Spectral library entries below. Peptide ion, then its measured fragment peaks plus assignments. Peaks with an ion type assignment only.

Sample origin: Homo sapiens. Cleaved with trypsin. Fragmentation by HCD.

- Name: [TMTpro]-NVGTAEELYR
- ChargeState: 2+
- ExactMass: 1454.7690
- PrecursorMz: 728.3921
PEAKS
	112.087/0.08 = immonium R-NH3
	136.075/0.29 = immonium Y
	158.092/0.19 = y1-NH3+
	175.119/1.00 = y1+
	305.215/0.24 = cleaved tag
	321.155/0.22 = y2-NH3+
	338.181/0.11 = y2+
	419.259/0.31 = b1+
	451.266/0.38 = y3+
	490.333/0.12 = a2+
	518.326/0.17 = b2+
	575.346/0.09 = b3+
	580.308/0.37 = y4+
	676.396/0.16 = b4+
	719.877/0.09 = precursor-NH3++
	747.432/0.19 = b5+
	780.393/0.10 = y6+
	876.476/0.23 = b6+
	881.433/0.07 = y7+
	938.454/0.28 = y8+
	1005.518/0.41 = b7+
	1037.520/0.18 = y9+
	1118.602/0.11 = b8+
	1281.646/0.16 = b9+
ID confidence: 99%

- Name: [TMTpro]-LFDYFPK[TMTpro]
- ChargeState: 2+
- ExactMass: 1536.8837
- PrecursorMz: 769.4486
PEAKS
	120.081/0.09 = immonium F
	136.075/0.08 = immonium Y
	263.102/0.02 = int FD
	305.215/0.22 = cleaved tag
	390.304/0.17 = a1+
	418.299/0.40 = b1+
	426.165/0.04 = int FDY
	451.321/0.17 = y1+
	537.372/0.03 = a2+
	548.373/1.00 = y2+
	565.367/0.10 = b2+
	677.426/0.01 = y3-H2O+
	680.394/0.59 = b3+
	695.441/0.16 = y3+
	815.462/0.10 = a4+
	843.457/0.36 = b4+
	858.505/0.10 = y4+
	962.529/0.17 = a5+
	973.530/0.04 = y5+
	990.525/0.26 = b5+
	1120.604/0.05 = y6+
ID confidence: 99%

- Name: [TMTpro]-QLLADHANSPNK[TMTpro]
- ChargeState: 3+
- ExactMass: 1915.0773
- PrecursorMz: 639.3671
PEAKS
	110.071/1.00 = immonium H
	209.105/0.04 = int HA
	225.098/0.07 = int DH-CO
	253.093/0.04 = int DH
	305.216/0.12 = cleaved tag
	324.130/0.03 = int ADH
	331.712/0.05 = y3++
	433.275/0.18 = b1+
	451.321/0.23 = y1+
	491.786/0.25 = b6++
	527.303/0.09 = b7++
	546.358/0.24 = b2+
	547.351/0.05 = y2-H2O+
	565.364/0.12 = y2+
	584.325/0.10 = b8++
	618.836/0.04 = b9-H2O++
	627.842/0.03 = b9++
	659.442/0.18 = b3+
	662.416/0.47 = y3+
	730.478/0.14 = b4+
	845.505/0.75 = b5+
	863.493/0.12 = y5+
	934.525/0.06 = y6+
	982.561/0.04 = b6+
ID confidence: 99%

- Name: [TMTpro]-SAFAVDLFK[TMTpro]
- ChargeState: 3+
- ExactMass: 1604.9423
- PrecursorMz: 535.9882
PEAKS
	120.081/0.97 = immonium F
	215.103/0.14 = int VD
	286.139/0.08 = int AVD
	305.217/0.14 = cleaved tag
	392.248/0.07 = b1+
	435.289/0.07 = a2+
	451.320/1.00 = y1+
	463.284/0.42 = b2+
	582.358/0.15 = a3+
	598.388/0.76 = y2+
	610.352/0.90 = b3+
	653.395/0.11 = a4+
	681.389/0.96 = b4+
	711.472/0.07 = y3+
	780.459/0.11 = b5+
	826.500/0.11 = y4+
	895.483/0.62 = b6+
ID confidence: 99%